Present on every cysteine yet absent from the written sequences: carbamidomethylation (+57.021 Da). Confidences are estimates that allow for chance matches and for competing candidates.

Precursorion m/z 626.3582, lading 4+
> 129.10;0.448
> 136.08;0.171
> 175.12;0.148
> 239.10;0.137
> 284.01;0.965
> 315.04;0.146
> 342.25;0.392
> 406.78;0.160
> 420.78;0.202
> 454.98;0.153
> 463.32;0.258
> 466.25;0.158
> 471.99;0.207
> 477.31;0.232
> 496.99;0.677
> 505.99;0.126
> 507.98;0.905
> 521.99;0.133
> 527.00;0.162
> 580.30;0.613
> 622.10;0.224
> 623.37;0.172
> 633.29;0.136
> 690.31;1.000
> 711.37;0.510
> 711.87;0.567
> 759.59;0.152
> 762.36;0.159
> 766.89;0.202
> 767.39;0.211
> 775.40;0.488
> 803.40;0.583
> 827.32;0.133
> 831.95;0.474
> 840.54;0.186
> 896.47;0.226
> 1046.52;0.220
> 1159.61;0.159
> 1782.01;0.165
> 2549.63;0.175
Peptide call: RLKTVLELQYVLDKLGDDEVR [0.99]
PTMs: none; Molecular formula: C111H188N30O35; Monoisotopic mass: 2501.3853 Da; Matched intensity: 54%; Bond coverage: 11 of 20; From protein: Caprin-1 (CAPRIN1, Q14444); Location: 145-165; Precursor neutral mass: 2501.404 Da; Order not shown by the fragments: R1-L6, Y10-V11, D17-V20
Identified fragments: Imm-Y at 136.08, y1+ at 175.12, b7++ at 420.78, y8++ at 466.25, b8++ at 477.31, y10++ at 580.30, parent-NH3++++ at 622.10, y5+ at 633.29, y6+ at 690.31, y12++ at 711.37, y12++ M+1 at 711.87, y13-NH3++ at 766.89, y13-NH3++ M+1 at 767.39, y13++ at 775.40, y7+ at 803.40, y14++ at 831.95, b7+ at 840.54, y15++ at 896.47, y9+ at 1046.52, y10+ at 1159.61

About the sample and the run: The sample was taken from Homo sapiens. Protein cleavage by trypsin. Spectra were acquired by HCD fragmentation.